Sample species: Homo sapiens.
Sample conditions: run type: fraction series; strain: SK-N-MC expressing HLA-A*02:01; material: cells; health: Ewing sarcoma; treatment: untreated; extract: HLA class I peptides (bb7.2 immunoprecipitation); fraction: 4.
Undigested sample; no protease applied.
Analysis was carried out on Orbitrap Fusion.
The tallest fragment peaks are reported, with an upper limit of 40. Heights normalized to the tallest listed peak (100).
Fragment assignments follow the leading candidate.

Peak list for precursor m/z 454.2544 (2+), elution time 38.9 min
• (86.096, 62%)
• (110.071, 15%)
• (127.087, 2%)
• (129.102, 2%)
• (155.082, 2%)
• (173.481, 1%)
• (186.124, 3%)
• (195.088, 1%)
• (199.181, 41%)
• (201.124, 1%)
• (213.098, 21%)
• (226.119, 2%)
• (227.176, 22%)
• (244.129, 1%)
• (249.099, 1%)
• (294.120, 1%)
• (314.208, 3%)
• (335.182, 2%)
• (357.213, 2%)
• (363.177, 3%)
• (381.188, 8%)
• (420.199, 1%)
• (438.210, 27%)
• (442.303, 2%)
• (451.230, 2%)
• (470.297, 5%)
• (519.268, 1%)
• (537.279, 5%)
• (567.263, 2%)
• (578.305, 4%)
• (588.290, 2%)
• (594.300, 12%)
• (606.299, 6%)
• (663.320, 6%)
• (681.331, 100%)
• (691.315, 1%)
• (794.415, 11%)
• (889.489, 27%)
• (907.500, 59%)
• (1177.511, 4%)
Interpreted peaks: y2+ +HG (213.098) | y4+ +PA (381.188) | y5+ +G (438.210) | y6+ +V (537.279) | y7+ +G (594.300) | y8+ +S (681.331) | y9+ +L (794.415) | b2+ +LL (227.176) | b3+ +S (314.208) | b5+ +GV (470.297) | y2-H2O+ (195.088) | y4-H2O+ (363.177) | y8-H2O+ (663.320) | a2+ (199.181) | a5+ (442.303) | prec+ (907.500) | int. GP-CO (127.087) | int. GP (155.082) | int. LS (201.124) | int. GPA (226.119) | int. SGV (244.129) | int. LSGV (357.213) | L/I immonium (86.096) | H immonium (110.071)
First choice: LLSGVGPAHG
Match confidence: secure
PTMs: none; Molecular formula: C40H66N12O12; Calculated mass: 906.4923 Da; Explained intensity: 87%; Cleavages seen: 7 of 9; Stretches of unproven order: P7-A8, H9-G10